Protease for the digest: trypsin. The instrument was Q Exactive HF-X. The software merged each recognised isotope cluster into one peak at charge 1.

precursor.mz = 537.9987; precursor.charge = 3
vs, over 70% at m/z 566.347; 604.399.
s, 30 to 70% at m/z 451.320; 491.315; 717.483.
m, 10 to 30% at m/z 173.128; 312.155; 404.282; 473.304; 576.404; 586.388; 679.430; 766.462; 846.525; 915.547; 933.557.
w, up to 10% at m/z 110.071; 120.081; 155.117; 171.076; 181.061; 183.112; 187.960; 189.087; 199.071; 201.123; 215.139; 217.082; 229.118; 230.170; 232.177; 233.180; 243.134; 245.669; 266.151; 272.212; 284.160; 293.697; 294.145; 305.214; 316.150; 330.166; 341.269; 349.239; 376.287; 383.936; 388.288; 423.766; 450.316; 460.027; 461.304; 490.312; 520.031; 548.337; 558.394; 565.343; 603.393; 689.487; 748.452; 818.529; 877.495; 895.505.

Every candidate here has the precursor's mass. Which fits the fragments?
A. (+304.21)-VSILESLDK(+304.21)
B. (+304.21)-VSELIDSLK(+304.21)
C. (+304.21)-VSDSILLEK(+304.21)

Option A.

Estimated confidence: very strong, 99%
Identified fragments: 451.320 [y(1)]; 566.347 [y(2)]; 679.430 [y(3)]; 766.462 [y(4)]; 895.505 [y(5)]; 404.282 [b(1)]; 491.315 [b(2)]; 604.399 [b(3)]; 717.483 [b(4)]; 846.525 [b(5)]; 933.557 [b(6)]; 548.337 [y(2)-H2O]; 748.452 [y(4)-H2O]; 877.495 [y(5)-H2O]; 473.304 [b(2)-H2O]; 586.388 [b(3)-H2O]; 915.547 [b(6)-H2O]; 376.287 [a(1)]; 576.404 [a(3)]; 689.487 [a(4)]; 818.529 [a(5)]; 173.128 [internal-SI-CO]; 183.112 [internal-SI-H2O]; 189.087 [internal-ES-CO]; 199.071 [internal-ES-H2O]; 201.123 [internal-SI]; 215.139 [internal-LE-CO]; 217.082 [internal-ES]; 229.118 [internal-LD]; 243.134 [internal-LE]; 312.155 [internal-LES-H2O]; 316.150 [internal-SLD]; 330.166 [internal-LES]; 305.214 [whole tag]